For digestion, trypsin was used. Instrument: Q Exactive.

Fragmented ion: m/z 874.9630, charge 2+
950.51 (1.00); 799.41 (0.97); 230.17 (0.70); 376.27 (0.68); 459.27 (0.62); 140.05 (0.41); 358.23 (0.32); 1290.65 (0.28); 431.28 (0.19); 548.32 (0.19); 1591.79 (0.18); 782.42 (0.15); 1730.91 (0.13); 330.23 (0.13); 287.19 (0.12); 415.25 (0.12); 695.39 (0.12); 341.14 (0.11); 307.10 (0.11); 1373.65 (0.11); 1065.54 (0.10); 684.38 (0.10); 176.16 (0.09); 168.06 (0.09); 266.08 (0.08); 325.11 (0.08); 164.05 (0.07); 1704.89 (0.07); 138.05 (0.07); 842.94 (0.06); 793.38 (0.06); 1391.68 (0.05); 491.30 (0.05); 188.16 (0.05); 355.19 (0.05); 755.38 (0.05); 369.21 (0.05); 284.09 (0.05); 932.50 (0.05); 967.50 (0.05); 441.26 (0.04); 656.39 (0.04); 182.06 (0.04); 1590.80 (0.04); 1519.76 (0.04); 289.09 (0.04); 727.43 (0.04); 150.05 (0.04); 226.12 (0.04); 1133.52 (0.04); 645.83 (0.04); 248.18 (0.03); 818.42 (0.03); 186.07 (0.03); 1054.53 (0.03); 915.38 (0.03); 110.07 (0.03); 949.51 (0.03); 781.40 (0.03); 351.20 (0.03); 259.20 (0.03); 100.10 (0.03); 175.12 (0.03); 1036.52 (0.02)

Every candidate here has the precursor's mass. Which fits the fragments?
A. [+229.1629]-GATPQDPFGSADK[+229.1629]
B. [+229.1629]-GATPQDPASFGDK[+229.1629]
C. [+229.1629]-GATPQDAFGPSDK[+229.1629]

Choose B, [+229.1629]-GATPQDPASFGDK[+229.1629]. Matches among the b and y ions: 13 for A, 17 for B and 13 for C.

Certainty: firm
Fragment matches:
  226.12 int PQ
  230.17 whole tag
  259.20 a1
  287.19 b1
  330.23 a2
  341.14 int PQD
  358.23 b2
  376.27 y1
  431.28 a3
  441.26 b3-H2O
  459.27 b3
  491.30 y2
  548.32 y3
  645.83 y10^2+
  656.39 a5
  684.38 b5
  695.39 y4
  781.40 b6-H2O
  782.42 y5
  799.41 b6
  932.50 y7-H2O
  950.51 y7
  967.50 b8
  1036.52 b9-H2O
  1054.53 b9
  1065.54 y8
  1290.65 y10
  1373.65 b12